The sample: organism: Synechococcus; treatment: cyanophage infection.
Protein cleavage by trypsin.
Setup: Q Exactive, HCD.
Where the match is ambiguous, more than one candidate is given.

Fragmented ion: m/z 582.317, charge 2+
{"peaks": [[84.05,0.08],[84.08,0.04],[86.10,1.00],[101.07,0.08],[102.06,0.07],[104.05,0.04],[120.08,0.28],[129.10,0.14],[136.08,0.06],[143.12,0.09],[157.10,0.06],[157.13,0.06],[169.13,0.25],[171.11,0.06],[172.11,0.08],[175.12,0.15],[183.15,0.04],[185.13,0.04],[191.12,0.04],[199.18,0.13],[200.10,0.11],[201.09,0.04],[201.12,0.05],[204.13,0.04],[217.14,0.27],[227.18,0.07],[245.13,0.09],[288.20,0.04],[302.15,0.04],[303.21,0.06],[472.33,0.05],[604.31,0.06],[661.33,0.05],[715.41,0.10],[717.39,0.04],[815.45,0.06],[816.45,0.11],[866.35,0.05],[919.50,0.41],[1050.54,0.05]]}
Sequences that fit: {"LMGFNEALLR": "99%"}
Chemical formula: C52H86N14O14S
Matched intensity: 66%
Bonds covered: 7 of 9
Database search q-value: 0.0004
Measured neutral mass: 1162.619 Da
Peak assignments: imm. E-H2O (84.05), imm. L/I (86.10), imm. E (102.06), imm. M (104.05), imm. F (120.08), int. AL-CO (157.13), y(1) (175.12), int. AL (185.13), int. LL-CO (199.18), int. EA (201.09), a(2) (217.14), int. LL (227.18), b(2) (245.13), y(2) (288.20), b(3) (302.15), y(4) (472.33), y(6) (715.41), y(8) (919.50), y(9) (1050.54)